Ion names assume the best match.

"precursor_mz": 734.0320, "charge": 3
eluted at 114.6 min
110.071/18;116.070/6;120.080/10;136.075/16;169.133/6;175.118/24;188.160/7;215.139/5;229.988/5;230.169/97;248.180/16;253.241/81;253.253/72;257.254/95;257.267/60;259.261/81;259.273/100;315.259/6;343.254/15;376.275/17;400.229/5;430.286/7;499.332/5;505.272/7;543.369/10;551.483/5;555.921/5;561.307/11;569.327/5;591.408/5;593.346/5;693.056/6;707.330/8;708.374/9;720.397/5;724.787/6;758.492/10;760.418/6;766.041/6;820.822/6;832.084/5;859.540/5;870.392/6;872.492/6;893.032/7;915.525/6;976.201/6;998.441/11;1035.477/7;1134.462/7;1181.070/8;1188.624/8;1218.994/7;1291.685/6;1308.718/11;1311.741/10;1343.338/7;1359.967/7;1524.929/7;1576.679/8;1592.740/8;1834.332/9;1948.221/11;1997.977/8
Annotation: 175.118 = y_1, 505.272 = y_5, 707.330 = y_7, 870.392 = y_8, 343.254 = b_1, 543.369 = b_3, 760.418 = b_5, 400.229 = y_4-H2O, 315.259 = a_1, 136.075 = imm(Y), 230.169 = whole tag
Top candidate: [TMT6plex]-ILSGC[Carbamidomethyl]GGQSIGAYSDSSGVR
Probability: 0.90
Other contenders: none
Modifications: a TMT 6/10/11-plex tag on the N-terminus and carbamidomethylation on C5
Precursor mass error: -2.3 ppm
Bond coverage: 7 of 19
Protein: alanine transaminase (MGAL_10B083291, A0A8B6CBI6)
Protein positions: 125-144
Protein's organism: Mytilus galloprovincialis
Observed mass: 2199.074 Da

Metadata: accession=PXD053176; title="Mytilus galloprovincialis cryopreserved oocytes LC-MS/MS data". Sample: Mytilus galloprovincialis. Conditions of this sample: material: oocytes; multiplexed conditions: seawater control, DMSO 1.5 M, ethylene glycol 1.5 M, each cryoprotectant with flash freezing or monitored slow freezing; fraction: 5. Enzyme: trypsin. Acquisition was done on LTQ Orbitrap Elite.